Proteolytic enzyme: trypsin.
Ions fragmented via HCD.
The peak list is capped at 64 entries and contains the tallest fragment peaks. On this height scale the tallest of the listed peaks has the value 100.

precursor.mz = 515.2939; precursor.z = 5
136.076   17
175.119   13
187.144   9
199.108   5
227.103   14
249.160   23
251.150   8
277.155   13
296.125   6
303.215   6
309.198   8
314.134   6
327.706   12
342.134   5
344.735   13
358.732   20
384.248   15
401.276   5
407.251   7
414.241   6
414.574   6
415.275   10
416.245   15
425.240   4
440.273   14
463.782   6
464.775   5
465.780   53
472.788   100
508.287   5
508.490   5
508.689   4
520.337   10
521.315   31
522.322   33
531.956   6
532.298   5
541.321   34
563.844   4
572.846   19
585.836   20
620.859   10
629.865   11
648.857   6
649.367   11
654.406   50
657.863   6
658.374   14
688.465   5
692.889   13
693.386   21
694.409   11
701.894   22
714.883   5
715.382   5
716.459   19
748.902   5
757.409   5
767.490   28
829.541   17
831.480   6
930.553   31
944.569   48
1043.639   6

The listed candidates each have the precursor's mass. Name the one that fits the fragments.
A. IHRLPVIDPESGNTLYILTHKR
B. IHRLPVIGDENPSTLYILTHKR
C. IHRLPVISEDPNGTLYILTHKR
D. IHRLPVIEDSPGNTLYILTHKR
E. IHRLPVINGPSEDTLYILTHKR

Answer: A
The number of matched b and y ions is 31 for A, 23 for B, 24 for C, 26 for D and 23 for E.

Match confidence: very high
Annotation:
- y1+, 175.119
- y2+, 303.215
- y3+, 440.273
- y4+, 541.321
- y5+, 654.406
- y5++, 327.706
- y6+, 767.490
- y6++, 384.248
- y7+, 930.553
- y7++, 465.780
- y8+, 1043.639
- y8++, 522.322
- y9++, 572.846
- y10++, 629.865
- y11++, 658.374
- y12++, 701.894
- b2+, 251.150
- b3+, 407.251
- b4+, 520.337
- b5++, 309.198
- b6+, 716.459
- b6++, 358.732
- b7+, 829.541
- b7++, 415.275
- b8+, 944.569
- b8++, 472.788
- b9++, 521.315
- b10++, 585.836
- b12++, 657.863
- b13++, 714.883
- b20+++, 757.409
- y9-H2O++, 563.844
- y10-H2O++, 620.859
- y11-H2O++, 649.367
- y12-H2O++, 692.889
- y12-NH3++, 693.386
- b8-H2O++, 463.782
- b12-H2O++, 648.857
- a6+, 688.465
- int(PE-CO), 199.108
- int(PE), 227.103
- int(LY-CO), 249.160
- int(LY), 277.155
- int(PES-H2O), 296.125
- int(PES), 314.134
- int(PVID), 425.240
- immonium Y, 136.076
- b13++ isotope, 715.382